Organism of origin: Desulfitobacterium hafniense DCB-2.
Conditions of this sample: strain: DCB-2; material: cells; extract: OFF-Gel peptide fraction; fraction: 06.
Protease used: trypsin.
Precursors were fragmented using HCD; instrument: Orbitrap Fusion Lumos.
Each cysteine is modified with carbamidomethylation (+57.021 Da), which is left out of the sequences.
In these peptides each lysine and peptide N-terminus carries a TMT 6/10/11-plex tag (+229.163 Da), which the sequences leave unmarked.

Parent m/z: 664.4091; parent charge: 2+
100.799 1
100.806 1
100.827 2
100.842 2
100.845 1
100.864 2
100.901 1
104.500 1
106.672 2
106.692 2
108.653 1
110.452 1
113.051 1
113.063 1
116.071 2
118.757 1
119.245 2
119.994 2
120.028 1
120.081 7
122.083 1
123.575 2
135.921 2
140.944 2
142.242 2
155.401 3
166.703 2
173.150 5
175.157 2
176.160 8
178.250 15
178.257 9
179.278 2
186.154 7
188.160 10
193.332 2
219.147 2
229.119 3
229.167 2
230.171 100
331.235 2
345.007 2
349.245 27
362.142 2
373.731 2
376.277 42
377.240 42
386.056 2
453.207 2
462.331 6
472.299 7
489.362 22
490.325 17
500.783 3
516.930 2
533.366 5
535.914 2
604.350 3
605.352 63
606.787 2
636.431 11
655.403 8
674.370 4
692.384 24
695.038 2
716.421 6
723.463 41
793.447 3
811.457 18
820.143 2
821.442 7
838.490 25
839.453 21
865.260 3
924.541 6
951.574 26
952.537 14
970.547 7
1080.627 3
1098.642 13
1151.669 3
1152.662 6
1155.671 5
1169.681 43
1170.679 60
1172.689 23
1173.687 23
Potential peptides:
- FLDSFLK, 99%
Mods: only the fixed ones
Molecular formula: C59[13C]8H104N10[15N]2O15
Theoretical neutral mass: 1326.7953 Da
Precursor error: +6.3 ppm
Intensity explained: 61%
Observed mass: 1326.804 Da
Stretches of unproven order: none
Assigned peaks: {"imm. F": 120.081, "internal LD": 229.119, "intact tag": 230.171, "a1": 349.245, "y1": 376.277, "b1": 377.240, "a2": 462.331, "y2": 489.362, "b2": 490.325, "b3": 605.352, "y3": 636.431, "prec-H2O²⁺": 655.403, "b4-H2O": 674.370, "b4": 692.384, "y4": 723.463, "a5": 811.457, "b5-H2O": 821.442, "y5": 838.490, "b5": 839.453, "a6": 924.541, "y6": 951.574, "b6": 952.537}